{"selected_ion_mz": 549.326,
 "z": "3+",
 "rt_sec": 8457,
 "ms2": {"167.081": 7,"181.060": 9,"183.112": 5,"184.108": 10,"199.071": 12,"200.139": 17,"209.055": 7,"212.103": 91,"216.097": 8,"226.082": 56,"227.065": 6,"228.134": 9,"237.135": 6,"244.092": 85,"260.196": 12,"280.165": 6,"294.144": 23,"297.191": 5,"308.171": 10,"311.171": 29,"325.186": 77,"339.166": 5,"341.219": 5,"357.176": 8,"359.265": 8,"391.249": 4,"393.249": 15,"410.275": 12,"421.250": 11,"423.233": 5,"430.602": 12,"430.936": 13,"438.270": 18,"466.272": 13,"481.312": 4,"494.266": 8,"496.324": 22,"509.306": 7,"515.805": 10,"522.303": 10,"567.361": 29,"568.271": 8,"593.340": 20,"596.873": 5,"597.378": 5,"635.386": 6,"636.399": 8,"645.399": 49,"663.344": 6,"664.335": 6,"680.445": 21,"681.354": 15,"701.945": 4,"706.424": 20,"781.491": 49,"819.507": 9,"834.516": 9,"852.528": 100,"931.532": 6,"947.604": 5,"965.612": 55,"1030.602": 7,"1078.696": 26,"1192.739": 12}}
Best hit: ENIPNLLATLAHVIK
Confidence: near certain, 99%
Formula: C75H128N20O21 | Intensity explained: 78% | Bonds covered: 12 of 14 | Protein: KaiC domain-containing protein (aq_204, O66582) | Protein positions: 148-162 | Protein's organism: Aquifex aeolicus
Peak annotations:
260.196 → y2
359.265 → y3
496.324 → y4
567.361 → y5
680.445 → y6
781.491 → y7
391.249 → y7^2
852.528 → y8
965.612 → y9
1078.696 → y10
1192.739 → y11
596.873 → y11^2
645.399 → y12^2
430.602 → y12^3
701.945 → y13^2
244.092 → b2
357.176 → b3
568.271 → b5
681.354 → b6
834.516 → y8-H2O
947.604 → y9-H2O
636.399 → y12-H2O^2
226.082 → b2-H2O
227.065 → b2-NH3
339.166 → b3-H2O
663.344 → b6-H2O
664.335 → b6-NH3
216.097 → a2
184.108 → internal-PN-CO
200.139 → internal-NI-CO
212.103 → internal-PN
228.134 → internal-NI
237.135 → internal-HV
308.171 → internal-AHV
325.186 → internal-NIP
341.219 → internal-NLL
423.233 → internal-TLAH
438.270 → internal-IPNL
509.306 → internal-PNLLA
430.936 → y12^3 13C
597.378 → y11^2 13C

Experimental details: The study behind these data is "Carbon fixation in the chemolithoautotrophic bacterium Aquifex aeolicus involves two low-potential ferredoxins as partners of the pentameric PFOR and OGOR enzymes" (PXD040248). This one is from Aquifex aeolicus. Sample details: strain: VF5; material: cells; medium: SME mineral medium with thiosulfate under H2/CO2; time: late exponential phase; extract: total protein extract (5% SDS), S-Trap digestion. Digestion was done with trypsin. Fragmentation: HCD; instrument: Q Exactive.